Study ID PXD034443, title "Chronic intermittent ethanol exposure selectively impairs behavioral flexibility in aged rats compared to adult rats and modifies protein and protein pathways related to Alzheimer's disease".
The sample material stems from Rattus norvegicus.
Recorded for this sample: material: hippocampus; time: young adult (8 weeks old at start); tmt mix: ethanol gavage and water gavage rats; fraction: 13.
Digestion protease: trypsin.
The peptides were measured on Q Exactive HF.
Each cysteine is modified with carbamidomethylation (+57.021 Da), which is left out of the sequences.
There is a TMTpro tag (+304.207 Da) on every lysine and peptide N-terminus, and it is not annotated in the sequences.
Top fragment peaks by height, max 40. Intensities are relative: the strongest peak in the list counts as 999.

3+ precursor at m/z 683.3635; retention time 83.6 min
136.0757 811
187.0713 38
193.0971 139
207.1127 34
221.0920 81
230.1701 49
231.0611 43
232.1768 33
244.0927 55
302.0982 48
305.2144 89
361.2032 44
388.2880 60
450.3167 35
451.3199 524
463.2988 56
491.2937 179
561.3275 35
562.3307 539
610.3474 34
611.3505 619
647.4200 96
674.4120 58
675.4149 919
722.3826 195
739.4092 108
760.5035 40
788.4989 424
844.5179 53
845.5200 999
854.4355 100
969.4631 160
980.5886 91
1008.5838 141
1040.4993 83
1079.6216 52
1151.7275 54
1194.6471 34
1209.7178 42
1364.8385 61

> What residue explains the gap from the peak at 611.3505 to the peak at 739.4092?
The step is 128.0587; glutamine (Q) has residue mass 128.0586 and matches it.

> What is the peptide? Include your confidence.
WALLGYADDQCK - very high, 99%

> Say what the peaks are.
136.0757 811 imm Y
187.0713 38 int AD
193.0971 139 int GY-28
207.1127 34 ?
221.0920 81 int GY
230.1701 49 ?
231.0611 43 int DD
232.1768 33 ?
244.0927 55 int DQ
302.0982 48 int ADD
305.2144 89 intact tag
361.2032 44 ?
388.2880 60 ?
450.3167 35 ?
451.3199 524 y1
463.2988 56 a1
491.2937 179 b1
561.3275 35 ?
562.3307 539 b2
610.3474 34 ?
611.3505 619 y2
647.4200 96 a3
674.4120 58 ?
675.4149 919 b3
722.3826 195 y3-17
739.4092 108 y3
760.5035 40 a4
788.4989 424 b4
844.5179 53 ?
845.5200 999 b5
854.4355 100 y4
969.4631 160 y5
980.5886 91 a6
1008.5838 141 b6
1040.4993 83 y6
1079.6216 52 b7
1151.7275 54 ?
1194.6471 34 b8
1209.7178 42 ?
1364.8385 61 ?